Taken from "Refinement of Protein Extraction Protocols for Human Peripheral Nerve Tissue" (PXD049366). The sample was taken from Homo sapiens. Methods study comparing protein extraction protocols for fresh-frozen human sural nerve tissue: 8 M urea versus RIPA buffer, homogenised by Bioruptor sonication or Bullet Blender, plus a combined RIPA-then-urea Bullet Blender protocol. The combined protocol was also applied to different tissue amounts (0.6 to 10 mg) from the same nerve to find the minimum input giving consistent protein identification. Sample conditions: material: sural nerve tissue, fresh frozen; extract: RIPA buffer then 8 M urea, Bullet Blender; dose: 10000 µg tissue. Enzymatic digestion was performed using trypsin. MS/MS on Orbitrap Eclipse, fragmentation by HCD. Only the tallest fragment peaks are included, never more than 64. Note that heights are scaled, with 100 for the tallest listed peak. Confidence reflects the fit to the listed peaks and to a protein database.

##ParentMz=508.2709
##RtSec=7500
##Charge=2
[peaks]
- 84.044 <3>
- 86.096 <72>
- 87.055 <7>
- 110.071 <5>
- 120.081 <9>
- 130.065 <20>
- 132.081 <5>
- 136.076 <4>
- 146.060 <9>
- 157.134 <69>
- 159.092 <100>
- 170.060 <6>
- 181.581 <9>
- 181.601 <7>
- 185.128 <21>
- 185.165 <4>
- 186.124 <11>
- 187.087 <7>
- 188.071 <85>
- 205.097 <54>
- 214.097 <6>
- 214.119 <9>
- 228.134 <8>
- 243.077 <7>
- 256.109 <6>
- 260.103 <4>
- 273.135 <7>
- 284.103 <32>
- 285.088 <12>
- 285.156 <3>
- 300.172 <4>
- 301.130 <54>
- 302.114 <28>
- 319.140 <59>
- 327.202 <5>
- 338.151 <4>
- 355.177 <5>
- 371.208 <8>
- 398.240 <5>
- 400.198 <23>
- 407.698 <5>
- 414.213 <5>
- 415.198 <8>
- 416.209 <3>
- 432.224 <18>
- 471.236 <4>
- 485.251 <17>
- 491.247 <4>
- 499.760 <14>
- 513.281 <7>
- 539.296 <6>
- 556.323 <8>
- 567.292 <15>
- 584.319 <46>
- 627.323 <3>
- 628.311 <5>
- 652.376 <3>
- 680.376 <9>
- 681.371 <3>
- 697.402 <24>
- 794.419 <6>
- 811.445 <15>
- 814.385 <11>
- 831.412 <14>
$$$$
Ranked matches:
- AIWNVINW, 0.99
PTMs: none | Molecular formula: C50H70N12O11 | Explained intensity: 72% | Backbone bonds with an ion: 6 of 7 | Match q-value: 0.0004 | Measured neutral mass: 1014.527 Da | Cleavage: one end was not made by the enzyme | Residues the ladder does not order: A1-I2
Fragment assignments:
  159.09 immonium W
  86.10 immonium L/I
  157.13 a2
  319.14 y2
  301.13 y2-H2O
  205.10 y1
  584.32 b5
  302.11 y2-NH3
  697.40 b6
  400.20 internal WNV
  185.13 b2
  432.22 y3
  485.25 b4
  811.45 b7
  567.29 b5-NH3
  831.41 y6
  499.76 precursor-NH3 2+
  814.39 y6-NH3
  186.12 internal NV-CO
  214.12 internal NV
  680.38 b6-NH3
  415.20 y3-NH3
  556.32 a5
  228.13 internal IN
  371.21 b3
  513.28 y4-H2O
  87.06 immonium N
  187.09 y1-H2O
  794.42 b7-NH3
  628.31 y5-NH3
  327.20 internal NVI
  414.21 y3-H2O
  300.17 internal IW